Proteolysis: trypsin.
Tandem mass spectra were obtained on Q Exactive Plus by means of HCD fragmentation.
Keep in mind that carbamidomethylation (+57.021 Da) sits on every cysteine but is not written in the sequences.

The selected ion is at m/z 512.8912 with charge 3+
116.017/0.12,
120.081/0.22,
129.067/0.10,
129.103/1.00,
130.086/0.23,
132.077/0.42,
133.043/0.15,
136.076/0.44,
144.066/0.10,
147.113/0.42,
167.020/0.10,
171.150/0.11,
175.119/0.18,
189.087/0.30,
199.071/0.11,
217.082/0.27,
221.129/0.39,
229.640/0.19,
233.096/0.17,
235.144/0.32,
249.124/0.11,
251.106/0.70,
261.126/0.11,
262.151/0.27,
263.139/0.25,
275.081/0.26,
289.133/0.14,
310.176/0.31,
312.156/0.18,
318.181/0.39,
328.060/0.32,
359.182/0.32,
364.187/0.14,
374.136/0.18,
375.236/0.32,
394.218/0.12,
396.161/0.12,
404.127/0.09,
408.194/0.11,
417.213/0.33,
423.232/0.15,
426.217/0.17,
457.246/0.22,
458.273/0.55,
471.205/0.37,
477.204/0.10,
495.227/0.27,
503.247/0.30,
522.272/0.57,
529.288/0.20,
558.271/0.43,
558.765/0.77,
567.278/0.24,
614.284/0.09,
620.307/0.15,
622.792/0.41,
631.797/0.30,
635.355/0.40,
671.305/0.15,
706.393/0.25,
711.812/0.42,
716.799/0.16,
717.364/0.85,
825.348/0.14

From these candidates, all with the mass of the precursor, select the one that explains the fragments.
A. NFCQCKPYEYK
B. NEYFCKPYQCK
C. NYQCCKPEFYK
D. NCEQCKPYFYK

D
The counts of b and y ions that match are 4 for A, 2 for B, 4 for C and 13 for D.

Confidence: 0.99
Peak annotations:
ion	m/z
y1	147.11
y2	310.18
y3	457.25
y4	620.31
y5	717.36
y5(2+)	359.18
y6(2+)	423.23
y7(2+)	503.25
y8(2+)	567.28
y9(2+)	631.80
y10(2+)	711.81
b2	275.08
b3	404.13
y1-H2O	129.10
y1-NH3	130.09
y8-NH3(2+)	558.77
y9-H2O(2+)	622.79
internal PYF	408.19
immonium F	120.08
immonium C(cam)	133.04
immonium Y	136.08